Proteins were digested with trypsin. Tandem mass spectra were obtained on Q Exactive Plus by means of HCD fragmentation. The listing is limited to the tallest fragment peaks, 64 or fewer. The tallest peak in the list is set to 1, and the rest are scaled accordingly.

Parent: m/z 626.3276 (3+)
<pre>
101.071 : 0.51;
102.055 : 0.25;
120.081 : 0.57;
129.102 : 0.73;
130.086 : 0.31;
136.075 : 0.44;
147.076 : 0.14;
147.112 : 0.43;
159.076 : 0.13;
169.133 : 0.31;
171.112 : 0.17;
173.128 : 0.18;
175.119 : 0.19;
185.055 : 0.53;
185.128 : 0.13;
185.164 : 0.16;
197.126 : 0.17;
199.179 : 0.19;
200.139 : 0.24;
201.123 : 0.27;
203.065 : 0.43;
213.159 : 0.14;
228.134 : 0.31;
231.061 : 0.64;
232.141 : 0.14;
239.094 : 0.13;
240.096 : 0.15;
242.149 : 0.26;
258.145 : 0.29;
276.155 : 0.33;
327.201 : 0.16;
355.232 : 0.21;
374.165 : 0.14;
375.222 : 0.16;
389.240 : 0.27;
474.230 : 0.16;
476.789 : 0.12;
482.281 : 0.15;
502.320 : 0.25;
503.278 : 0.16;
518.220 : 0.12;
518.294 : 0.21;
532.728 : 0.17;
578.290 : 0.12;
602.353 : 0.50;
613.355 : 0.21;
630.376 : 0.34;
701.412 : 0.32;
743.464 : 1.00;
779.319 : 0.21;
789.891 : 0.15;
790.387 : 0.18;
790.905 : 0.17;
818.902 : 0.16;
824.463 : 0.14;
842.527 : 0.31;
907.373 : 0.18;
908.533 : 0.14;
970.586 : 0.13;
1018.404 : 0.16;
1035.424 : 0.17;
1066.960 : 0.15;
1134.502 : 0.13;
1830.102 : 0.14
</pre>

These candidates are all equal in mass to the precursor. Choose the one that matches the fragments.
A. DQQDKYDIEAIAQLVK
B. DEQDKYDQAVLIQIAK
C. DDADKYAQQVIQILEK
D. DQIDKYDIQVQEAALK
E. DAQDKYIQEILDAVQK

Option C. b and y ions matched in the spectrum: 1 for A, 2 for B, 14 for C, 1 for D and 1 for E.

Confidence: almost certain
Labelled peaks:
101.071	imm Q
102.055	imm E
129.102	y1-H2O
130.086	y1-NH3
136.075	imm Y
147.112	y1
203.065	a2
231.061	b2
258.145	y2-H2O
276.155	y2
355.232	IQI internal
389.240	y3
476.789	y8-H2O 2+
502.320	y4
518.220	b9 2+
613.355	y5-NH3
630.376	y5
743.464	y6
779.319	b7
842.527	y7
907.373	b8
970.586	y8
1018.404	b9-NH3
1035.424	b9
1134.502	b10